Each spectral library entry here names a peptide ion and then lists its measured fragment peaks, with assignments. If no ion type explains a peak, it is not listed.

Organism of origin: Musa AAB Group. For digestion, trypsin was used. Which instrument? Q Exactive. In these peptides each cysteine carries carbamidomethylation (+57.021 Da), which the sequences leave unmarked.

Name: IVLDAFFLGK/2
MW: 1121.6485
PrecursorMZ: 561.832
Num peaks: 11
86.097 100 Imm-L/I
120.081 34 Imm-F
185.164 58 a_2
204.134 11 y_2
213.159 30 b_2
317.218 5 y_3
334.140 4 internal-DAF
464.287 4 y_4
682.396 4 y_6
797.414 4 y_7
910.492 16 y_8
Estimated confidence: 99%

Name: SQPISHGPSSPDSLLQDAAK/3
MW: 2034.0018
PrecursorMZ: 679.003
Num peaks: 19
216.098 81 b_2
289.188 10 y_3
404.213 12 y_4
435.236 16 internal-PISH
492.254 10 internal-PISHG
529.282 19 y_10 2+
532.275 18 y_5
645.352 28 y_6
761.875 13 y_15 2+
805.396 10 y_16 2+
805.899 19 y_16 2+ 13C
845.469 17 y_8
901.955 11 y_18-NH3 2+
910.462 100 y_18 2+
960.485 17 y_9
1057.557 17 y_10
1144.565 10 y_11
1328.673 11 y_13
1385.689 19 y_14
Estimated confidence: 90%

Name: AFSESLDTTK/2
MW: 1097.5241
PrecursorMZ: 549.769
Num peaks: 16
86.097 46 Imm-L/I
102.055 8 Imm-E
120.081 97 Imm-F
147.113 14 y_1
189.087 8 internal-SE-CO
191.117 100 a_2
217.082 12 internal-SE
219.113 32 b_2
248.160 5 y_2
306.146 5 b_3
349.208 9 y_3
431.709 7 y_8-H2O 2+
464.230 16 y_4
664.351 15 y_6
793.391 11 y_7
880.424 48 y_8
Estimated confidence: 99%

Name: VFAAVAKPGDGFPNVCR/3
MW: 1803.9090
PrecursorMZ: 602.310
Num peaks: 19
171.112 7 internal-AV
175.118 8 y_1
200.137 39 internal-AK
219.146 91 a_2
242.150 38 internal-AAV
247.144 49 b_2
290.149 10 internal-FAA
313.186 19 internal-AAVA
318.178 22 b_3
323.160 11 y_5 2+
389.217 9 b_4
548.260 7 y_4
559.753 12 y_10 2+
623.802 9 y_11 2+
645.313 43 y_5
744.374 11 y_14 2+
779.893 21 y_15 2+
849.402 21 y_7
1118.503 100 y_10
Estimated confidence: 99%